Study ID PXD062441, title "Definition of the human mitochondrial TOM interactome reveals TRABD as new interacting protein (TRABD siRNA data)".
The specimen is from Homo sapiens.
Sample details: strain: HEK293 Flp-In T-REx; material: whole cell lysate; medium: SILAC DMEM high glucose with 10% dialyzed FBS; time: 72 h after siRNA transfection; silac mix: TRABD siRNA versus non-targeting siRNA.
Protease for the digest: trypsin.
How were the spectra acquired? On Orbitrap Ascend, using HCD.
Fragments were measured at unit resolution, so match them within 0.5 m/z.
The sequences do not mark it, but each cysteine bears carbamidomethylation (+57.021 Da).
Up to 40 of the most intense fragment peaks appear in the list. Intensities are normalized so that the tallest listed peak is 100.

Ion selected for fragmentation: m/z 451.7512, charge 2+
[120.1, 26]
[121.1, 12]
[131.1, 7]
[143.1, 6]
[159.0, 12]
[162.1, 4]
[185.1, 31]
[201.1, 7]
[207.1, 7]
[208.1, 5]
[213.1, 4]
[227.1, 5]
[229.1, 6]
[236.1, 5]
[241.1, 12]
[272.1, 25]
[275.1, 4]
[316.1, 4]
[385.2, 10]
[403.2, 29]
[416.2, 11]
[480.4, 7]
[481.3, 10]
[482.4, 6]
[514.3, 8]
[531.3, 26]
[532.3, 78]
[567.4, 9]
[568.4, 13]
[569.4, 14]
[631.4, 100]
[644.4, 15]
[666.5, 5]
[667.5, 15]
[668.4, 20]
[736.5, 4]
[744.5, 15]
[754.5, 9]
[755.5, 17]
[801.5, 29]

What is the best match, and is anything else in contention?
TGLVEFAR[Label:13C(6)15N(4)] (near certain, 99%)

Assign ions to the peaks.
immonium F 120.1
a2 131.1
b2 159.0
y1 185.1
b3 272.1
y3-H2O 385.2
y3 403.2
y4-H2O 514.3
y4 532.3
y5 631.4
y6 744.5
y7 801.5

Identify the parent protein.
Bifunctional purine biosynthesis protein ATIC (ATIC, P31939), residues 15 to 22.

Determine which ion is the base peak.
m/z 631.4 = y5; the last 5 residues (VEFAR), charge 1+.

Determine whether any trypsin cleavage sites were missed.
No site was missed.